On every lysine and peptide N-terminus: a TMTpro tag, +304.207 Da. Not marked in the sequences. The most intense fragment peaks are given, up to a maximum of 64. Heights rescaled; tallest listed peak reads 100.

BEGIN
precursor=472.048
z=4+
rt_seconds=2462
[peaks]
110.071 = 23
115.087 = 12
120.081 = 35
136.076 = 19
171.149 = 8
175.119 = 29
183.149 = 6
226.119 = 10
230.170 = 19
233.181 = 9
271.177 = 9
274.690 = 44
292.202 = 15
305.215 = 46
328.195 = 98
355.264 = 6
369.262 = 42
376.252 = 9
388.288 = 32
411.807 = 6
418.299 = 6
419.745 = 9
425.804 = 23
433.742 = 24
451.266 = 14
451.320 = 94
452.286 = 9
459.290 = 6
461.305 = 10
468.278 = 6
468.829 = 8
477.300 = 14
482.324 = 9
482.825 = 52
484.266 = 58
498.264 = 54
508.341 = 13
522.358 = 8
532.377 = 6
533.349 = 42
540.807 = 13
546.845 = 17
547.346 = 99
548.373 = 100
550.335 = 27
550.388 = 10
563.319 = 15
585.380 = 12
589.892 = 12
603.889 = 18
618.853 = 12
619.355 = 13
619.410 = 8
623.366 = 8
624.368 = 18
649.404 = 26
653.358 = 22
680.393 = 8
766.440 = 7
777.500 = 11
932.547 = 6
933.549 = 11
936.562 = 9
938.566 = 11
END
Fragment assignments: y1 +K = 451.320, y2 +P = 548.373, y2^2 = 274.690, b1^2 +K = 369.262, b2^2 +I = 425.804, b3^2 +N = 482.825, b4^2 +E = 547.346, b5^2 +L = 603.889, whole tag = 305.215
ID: KINELMPK, very high
Intensity explained: 36% | Bond coverage: 7 of 7 | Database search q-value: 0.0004 | From protein: Mesencephalic astrocyte-derived neurotrophic factor (MANF, P55145) | Protein positions: 163-170 | Taxon: Homo sapiens | Order not shown by the fragments: none

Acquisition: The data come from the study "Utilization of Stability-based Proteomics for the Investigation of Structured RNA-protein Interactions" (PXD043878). Biological source: Homo sapiens. LNCaP nuclear lysates treated with RNA ligands; SPROX, TPP or triple helix pulldown; iFASP digestion, TMT 16-plex labelling, offline C18 cleanup; LC-MS/MS on Orbitrap Exploris 480. The sample: strain: LNCaP; material: nuclear lysate. The digestion used trypsin. Spectra were recorded on Orbitrap Exploris 480 using HCD fragmentation.